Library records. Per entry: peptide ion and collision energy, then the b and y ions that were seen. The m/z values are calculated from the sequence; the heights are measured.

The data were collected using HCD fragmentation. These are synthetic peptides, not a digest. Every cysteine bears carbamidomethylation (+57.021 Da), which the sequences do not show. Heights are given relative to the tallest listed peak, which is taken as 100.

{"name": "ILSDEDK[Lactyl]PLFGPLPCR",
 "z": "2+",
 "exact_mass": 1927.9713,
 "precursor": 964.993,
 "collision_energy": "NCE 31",
 "mz_values": [1500.752, 1384.699, 877.937, 846.429, 749.395, 699.361, 673.304, 628.845, 615.816, 429.234, 314.207, 227.175, 175.119],
 "intensity_values": [1, 2, 10, 1, 1, 14, 23, 9, 5, 31, 35, 15, 100],
 "ann": ["y12+", "b12+", "b15++", "y7+", "b13++", "y6+", "b6+", "y10++", "b10++", "b4+", "b3+", "b2+", "y1+"]}

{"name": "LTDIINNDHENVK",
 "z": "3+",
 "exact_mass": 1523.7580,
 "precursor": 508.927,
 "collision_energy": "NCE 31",
 "mz_values": [1082.522, 969.438, 855.396, 741.353, 706.344, 655.820, 626.326, 541.765, 443.250, 360.224, 330.166, 313.666, 246.181, 245.137, 215.139, 147.113],
 "intensity_values": [4, 5, 3, 1, 2, 2, 1, 2, 1, 1, 3, 1, 1, 1, 3, 100],
 "ann": ["y9+", "y8+", "y7+", "y6+", "y12++", "y11++", "y5+", "y9++", "b4+", "y3+", "b3+", "y5++", "y2+", "y4++", "b2+", "y1+"]}

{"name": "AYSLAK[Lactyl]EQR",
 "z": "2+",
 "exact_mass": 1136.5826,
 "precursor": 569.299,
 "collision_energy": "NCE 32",
 "mz_values": [1066.553, 963.478, 903.489, 835.420, 816.457, 703.373, 632.336, 533.780, 506.261, 452.248, 435.224, 432.220, 418.213, 408.732, 352.190, 322.140, 316.672, 303.178, 235.108, 175.119],
 "intensity_values": [2, 1, 100, 1, 29, 91, 42, 3, 2, 3, 3, 21, 2, 4, 7, 23, 1, 17, 40, 16],
 "ann": ["y8+", "b8+", "y7+", "b7+", "y6+", "y5+", "y4+", "y8++", "b5+", "y7++", "b4+", "y3+", "b7++", "y6++", "y5++", "b3+", "y4++", "y2+", "b2+", "y1+"]}

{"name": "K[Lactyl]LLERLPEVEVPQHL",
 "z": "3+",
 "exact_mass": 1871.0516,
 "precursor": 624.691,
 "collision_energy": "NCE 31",
 "mz_values": [1445.775, 1378.794, 1316.732, 1279.726, 1150.683, 1051.615, 1047.547, 950.494, 922.572, 836.475, 825.519, 821.452, 779.933, 738.427, 723.391, 722.383, 712.435, 689.901, 658.870, 640.366, 593.341, 575.845, 556.334, 526.311, 524.277, 494.272, 461.790, 427.292, 413.263, 397.219, 356.721, 314.207, 297.174, 269.161, 247.640],
 "intensity_values": [3, 7, 2, 11, 2, 32, 5, 8, 2, 5, 12, 17, 88, 5, 35, 12, 7, 3, 8, 14, 21, 16, 1, 22, 4, 100, 8, 13, 4, 7, 23, 31, 24, 88, 7],
 "ann": ["y12+", "b11+", "y11+", "b10+", "b9+", "b8+", "y9+", "y8+", "b7+", "y14++", "b6+", "y7+", "y13++", "b12++", "y12++", "y6+", "b5+", "b11++", "y11++", "b10++", "y5+", "b9++", "b4+", "b8++", "y9++", "y4+", "b7++", "b3+", "b6++", "y3+", "b5++", "b2+", "y5++", "y2+", "y4++"]}